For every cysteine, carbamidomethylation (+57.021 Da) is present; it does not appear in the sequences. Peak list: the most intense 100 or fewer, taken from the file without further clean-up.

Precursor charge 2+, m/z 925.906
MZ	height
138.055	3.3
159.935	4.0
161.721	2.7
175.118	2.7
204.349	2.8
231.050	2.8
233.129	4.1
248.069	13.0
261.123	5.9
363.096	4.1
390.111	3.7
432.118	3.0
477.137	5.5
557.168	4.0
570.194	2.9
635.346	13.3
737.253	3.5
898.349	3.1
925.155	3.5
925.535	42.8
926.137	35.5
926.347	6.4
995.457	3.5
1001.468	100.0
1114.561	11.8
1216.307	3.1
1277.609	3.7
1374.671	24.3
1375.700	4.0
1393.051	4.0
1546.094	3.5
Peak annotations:
m/z 175.118: y1
m/z 233.129: int(PY-CO)
m/z 248.069: b2
m/z 261.123: int(PY)
m/z 363.096: b3
m/z 477.137: b4
m/z 557.168: b5-NH3
m/z 635.346: y5
m/z 737.253: b6
m/z 1001.468: y9
m/z 1114.561: y10
m/z 1277.609: y11
m/z 1374.671: y12
Putative peptide: SCDNPYIPN(-17.03)GDYSPLR
Conf.: 70%

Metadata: The biological source of the sample is Homo sapiens. Proteolysis was carried out with trypsin. Spectra from Q Exactive. Fragments with a clear isotope pattern were recalculated as singly charged ions.